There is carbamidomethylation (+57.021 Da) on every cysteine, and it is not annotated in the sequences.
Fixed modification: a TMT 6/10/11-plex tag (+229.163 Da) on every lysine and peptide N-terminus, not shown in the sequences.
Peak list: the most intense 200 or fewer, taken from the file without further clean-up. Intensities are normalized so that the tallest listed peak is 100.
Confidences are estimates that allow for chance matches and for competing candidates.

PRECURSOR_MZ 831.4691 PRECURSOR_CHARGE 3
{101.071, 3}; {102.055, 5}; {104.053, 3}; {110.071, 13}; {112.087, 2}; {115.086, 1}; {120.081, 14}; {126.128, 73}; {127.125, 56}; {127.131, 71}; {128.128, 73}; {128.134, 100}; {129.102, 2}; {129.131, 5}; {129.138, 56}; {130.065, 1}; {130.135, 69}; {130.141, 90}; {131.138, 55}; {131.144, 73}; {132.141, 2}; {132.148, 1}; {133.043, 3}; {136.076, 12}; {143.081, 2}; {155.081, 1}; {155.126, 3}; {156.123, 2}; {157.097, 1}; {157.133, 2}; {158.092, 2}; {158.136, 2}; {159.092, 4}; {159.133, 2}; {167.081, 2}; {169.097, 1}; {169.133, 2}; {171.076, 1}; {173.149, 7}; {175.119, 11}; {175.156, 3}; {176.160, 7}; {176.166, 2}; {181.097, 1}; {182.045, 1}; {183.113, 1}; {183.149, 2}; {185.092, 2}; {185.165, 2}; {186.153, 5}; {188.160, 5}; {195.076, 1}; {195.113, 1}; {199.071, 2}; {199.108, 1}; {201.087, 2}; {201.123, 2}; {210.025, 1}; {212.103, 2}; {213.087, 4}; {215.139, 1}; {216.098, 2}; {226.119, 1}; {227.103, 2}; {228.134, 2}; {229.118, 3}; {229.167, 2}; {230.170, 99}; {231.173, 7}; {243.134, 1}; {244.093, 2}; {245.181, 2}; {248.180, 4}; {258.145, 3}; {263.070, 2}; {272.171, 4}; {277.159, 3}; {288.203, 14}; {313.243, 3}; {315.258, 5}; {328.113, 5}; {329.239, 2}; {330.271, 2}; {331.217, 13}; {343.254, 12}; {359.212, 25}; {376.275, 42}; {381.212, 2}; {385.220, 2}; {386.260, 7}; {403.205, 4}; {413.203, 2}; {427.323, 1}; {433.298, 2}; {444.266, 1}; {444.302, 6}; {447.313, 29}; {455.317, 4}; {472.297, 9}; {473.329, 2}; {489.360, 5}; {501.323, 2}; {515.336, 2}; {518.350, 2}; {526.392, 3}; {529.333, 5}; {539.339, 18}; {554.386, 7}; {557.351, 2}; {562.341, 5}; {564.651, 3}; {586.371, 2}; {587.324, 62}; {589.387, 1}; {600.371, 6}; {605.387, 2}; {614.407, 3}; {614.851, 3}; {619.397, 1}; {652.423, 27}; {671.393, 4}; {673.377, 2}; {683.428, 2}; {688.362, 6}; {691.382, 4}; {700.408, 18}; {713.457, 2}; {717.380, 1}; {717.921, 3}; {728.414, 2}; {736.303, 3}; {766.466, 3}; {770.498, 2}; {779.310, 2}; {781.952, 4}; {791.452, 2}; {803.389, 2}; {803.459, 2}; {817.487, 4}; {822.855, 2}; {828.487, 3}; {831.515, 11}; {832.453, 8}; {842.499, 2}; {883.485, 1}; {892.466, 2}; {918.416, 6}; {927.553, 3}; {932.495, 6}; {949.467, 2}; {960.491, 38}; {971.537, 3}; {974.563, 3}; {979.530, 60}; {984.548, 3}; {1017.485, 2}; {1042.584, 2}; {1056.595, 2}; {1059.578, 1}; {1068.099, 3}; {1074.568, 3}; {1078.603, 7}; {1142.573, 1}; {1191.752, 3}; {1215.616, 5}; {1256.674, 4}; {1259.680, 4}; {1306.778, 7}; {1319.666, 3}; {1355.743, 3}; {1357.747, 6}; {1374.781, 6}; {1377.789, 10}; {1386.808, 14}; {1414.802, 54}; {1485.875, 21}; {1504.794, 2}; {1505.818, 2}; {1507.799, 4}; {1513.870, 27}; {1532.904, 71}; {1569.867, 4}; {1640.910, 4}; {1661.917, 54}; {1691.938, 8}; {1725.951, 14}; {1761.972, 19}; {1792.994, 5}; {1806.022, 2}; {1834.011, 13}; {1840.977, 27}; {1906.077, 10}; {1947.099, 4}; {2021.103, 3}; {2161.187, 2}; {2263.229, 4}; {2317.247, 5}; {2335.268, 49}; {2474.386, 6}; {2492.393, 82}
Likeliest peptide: ELDIMEPKVPDDIYK [99%]
Modified residues: only the fixed ones
Calculated monoisotopic mass: 2491.3852 Da
Error: +0.1 ppm
Matched intensity: 71%
Protein: 26S proteasome non-ATPase regulatory subunit 2 (PSMD2, Q13200)
Protein positions: 336-350
Measured neutral mass: 2491.385 Da
Fragment annotation: 376.275 = y1; 539.339 = y2; 652.423 = y3; 979.530 = y6; 1078.603 = y7; 1532.904 = y9; 1792.994 = y11; 1906.077 = y12; 2021.103 = y13; 359.212 = b1; 472.297 = b2; 587.324 = b3; 700.408 = b4; 960.491 = b6; 1414.802 = b8; 1513.870 = b9; 1725.951 = b11; 1840.977 = b12; 331.217 = a1; 444.302 = a2; 932.495 = a6; 1386.808 = a8; 1485.875 = a9; 2492.393 = p; 185.092 = internal-PD-CO; 199.108 = internal-EP-CO; 201.123 = internal-LD-CO; 213.087 = internal-PD; 227.103 = internal-EP; 229.118 = internal-LD; 328.113 = internal-PDD; 427.323 = internal-PK-CO; 455.317 = internal-PK; 554.386 = internal-PKV; 683.428 = internal-EPKV; 766.466 = internal-PKVPD; 102.055 = Imm-E; 104.053 = Imm-M; 136.076 = Imm-Y; 230.170 = tag ion; 126.128 = reporter ion; 127.125 = reporter ion; 127.131 = reporter ion; 128.128 = reporter ion; 128.134 = reporter ion; 129.131 = reporter ion; 129.138 = reporter ion; 130.135 = reporter ion; 130.141 = reporter ion; 131.138 = reporter ion; 131.144 = reporter ion; 132.141 = reporter ion isotope; 132.148 = reporter ion isotope; 231.173 = tag ion isotope

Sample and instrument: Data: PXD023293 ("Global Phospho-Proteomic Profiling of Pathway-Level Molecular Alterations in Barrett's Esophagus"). Source species: Homo sapiens. Recorded for this sample: material: esophageal biopsy; multiplexed: Barrett's esophagus, paired adjacent normal and non-Barrett's control biopsies. Enzymatic digestion was performed using trypsin. The mass spectrometer used for acquisition was Q Exactive HF-X. The peak lists were processed by MaxQuant, which moves fragments of known charge to their 1+ m/z.